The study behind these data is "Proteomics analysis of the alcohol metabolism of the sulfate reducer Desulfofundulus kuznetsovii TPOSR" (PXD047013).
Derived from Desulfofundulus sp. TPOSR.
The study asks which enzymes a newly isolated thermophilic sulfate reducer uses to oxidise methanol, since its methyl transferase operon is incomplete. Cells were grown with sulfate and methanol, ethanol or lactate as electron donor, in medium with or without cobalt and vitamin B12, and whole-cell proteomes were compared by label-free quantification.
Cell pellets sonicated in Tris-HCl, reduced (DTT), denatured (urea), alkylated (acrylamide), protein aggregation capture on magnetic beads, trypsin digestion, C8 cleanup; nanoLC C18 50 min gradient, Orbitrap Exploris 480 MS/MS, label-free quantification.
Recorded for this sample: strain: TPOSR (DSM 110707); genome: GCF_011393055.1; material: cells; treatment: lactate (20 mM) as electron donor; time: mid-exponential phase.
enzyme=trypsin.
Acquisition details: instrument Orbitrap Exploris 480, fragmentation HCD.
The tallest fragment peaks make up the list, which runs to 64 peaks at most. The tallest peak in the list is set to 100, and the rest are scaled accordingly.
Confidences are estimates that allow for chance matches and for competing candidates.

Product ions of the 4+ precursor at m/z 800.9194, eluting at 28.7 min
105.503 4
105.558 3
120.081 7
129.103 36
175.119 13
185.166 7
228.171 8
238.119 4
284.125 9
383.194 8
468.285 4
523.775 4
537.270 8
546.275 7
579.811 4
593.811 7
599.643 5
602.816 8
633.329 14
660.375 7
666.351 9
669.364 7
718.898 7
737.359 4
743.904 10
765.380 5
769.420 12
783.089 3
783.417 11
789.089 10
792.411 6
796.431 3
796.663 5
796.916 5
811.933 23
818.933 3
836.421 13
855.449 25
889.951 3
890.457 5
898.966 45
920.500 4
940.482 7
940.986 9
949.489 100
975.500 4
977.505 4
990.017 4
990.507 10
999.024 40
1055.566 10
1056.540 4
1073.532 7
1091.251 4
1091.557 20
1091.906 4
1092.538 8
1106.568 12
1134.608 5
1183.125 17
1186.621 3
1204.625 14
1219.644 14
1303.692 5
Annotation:
- y1+, 175.119
- y5+, 660.375
- y11++, 669.364
- y12++, 718.898
- y13++, 783.417
- y14++, 811.933
- y15++, 855.449
- y16++, 898.966
- y16+++, 599.643
- y17++, 949.489
- y17+++, 633.329
- y18++, 999.024
- y18+++, 666.351
- y19++, 1055.566
- y21++, 1134.608
- y22++, 1183.125
- y22+++, 789.089
- b2+, 228.171
- b7+, 765.380
- b7++, 383.194
- b8+, 836.421
- b11++, 546.275
- b12+, 1204.625
- b12++, 602.816
- b13+, 1303.692
- b22++, 1106.568
- y16-H2O++, 889.951
- y16-NH3++, 890.457
- y17-H2O++, 940.482
- y18-H2O++, 990.017
- b11-H2O+, 1073.532
- b11-H2O++, 537.270
- b12-H2O+, 1186.621
- b12-H2O++, 593.811
- prec-NH3++++, 796.663
- int(DAP), 284.125
- int(PGTLV), 468.285
- immonium F, 120.081
- prec-NH3++++ M+1, 796.916
- y17-H2O++ M+1, 940.986
ID: VKSTFSDAPGTLVTSSGEVYKGTIDITRDR, confident
Formula: C138H226N38O49
Mass error: +3.9 ppm
Intensity explained: 74%
Source protein: Aspartokinase (SAMN02745219_00325, A0A1M6B6H7)
Residues: 233-262
Measured neutral mass: 3199.648 Da